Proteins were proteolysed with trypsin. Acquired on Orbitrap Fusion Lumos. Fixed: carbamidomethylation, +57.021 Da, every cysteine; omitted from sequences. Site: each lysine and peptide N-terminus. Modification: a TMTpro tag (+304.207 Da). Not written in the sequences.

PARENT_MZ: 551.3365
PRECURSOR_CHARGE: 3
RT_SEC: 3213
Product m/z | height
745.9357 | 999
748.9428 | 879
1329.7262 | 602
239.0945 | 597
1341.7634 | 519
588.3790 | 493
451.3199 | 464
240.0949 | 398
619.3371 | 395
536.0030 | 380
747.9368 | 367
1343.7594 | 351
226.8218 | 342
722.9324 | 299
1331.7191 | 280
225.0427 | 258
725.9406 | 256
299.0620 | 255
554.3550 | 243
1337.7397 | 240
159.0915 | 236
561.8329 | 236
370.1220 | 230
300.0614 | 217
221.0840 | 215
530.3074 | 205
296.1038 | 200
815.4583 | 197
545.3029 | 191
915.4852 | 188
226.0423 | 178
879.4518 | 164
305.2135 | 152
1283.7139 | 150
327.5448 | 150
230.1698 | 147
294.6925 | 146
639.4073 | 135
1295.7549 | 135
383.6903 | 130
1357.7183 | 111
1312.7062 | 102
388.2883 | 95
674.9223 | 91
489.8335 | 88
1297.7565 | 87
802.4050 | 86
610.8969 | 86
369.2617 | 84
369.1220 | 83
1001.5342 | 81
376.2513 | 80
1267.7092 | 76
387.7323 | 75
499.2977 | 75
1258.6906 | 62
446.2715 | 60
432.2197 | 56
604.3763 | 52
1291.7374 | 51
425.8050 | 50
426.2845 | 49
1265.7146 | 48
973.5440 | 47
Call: KLQELGAT(+27.99)R
Estimated confidence: 0.40
Observed mass: 1650.988 Da
Peak annotations:
m/z 305.2135: cleaved tag
m/z 369.2617: b1²⁺
m/z 425.8050: b2²⁺
m/z 432.2197: y4
m/z 489.8335: b3²⁺
m/z 545.3029: y5
m/z 554.3550: b4²⁺
m/z 610.8969: b5²⁺
m/z 639.4073: b6²⁺
m/z 674.9223: b7²⁺
m/z 802.4050: y7
m/z 915.4852: y8